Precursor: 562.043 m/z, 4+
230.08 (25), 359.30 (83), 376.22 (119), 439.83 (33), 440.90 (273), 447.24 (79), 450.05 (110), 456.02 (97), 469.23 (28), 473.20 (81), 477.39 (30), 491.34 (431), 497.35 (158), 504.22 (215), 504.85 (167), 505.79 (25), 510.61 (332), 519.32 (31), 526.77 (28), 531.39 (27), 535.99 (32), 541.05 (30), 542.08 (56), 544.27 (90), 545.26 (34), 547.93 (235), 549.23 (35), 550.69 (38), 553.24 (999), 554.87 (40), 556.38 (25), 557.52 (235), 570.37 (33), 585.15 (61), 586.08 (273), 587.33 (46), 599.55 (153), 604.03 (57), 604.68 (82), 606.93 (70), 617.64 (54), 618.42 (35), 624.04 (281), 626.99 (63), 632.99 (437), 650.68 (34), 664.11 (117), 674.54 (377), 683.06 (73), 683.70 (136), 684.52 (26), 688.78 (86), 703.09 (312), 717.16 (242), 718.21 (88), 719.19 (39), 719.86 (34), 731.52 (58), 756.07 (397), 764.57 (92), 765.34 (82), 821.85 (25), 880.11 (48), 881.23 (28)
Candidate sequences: {"[+229.1629]-GADIMYTGTLDC[+57.0215]WRK[+229.1629]": 0.99}
Elemental formula: C93[13C]8H159N23[15N]2O28S2 | Explained intensity: 33% | Bonds covered: 8 of 14 | From protein: ADP/ATP translocase 1 (Slc25a4, P48962) | Measured neutral mass: 2244.143 Da
Annotation:
y1 376.22
y5 2+ 497.35
y7 2+ 604.68
y8 2+ 632.99
y9 2+ 683.70
b3 473.20
b4 586.08
b5 717.16
b7 2+ 491.34
y9 3+ or b3-NH3 456.02
b8-H2O 2+ or y10 3+ 510.61
y10 2+ or b12 2+ 764.57
precursor-H2O 4+ 557.52

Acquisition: Source organism: Mus musculus. Proteolytic enzyme: trypsin. For these spectra the fragmentation method was CID. Fragments were measured at unit resolution, so match them within 0.5 m/z.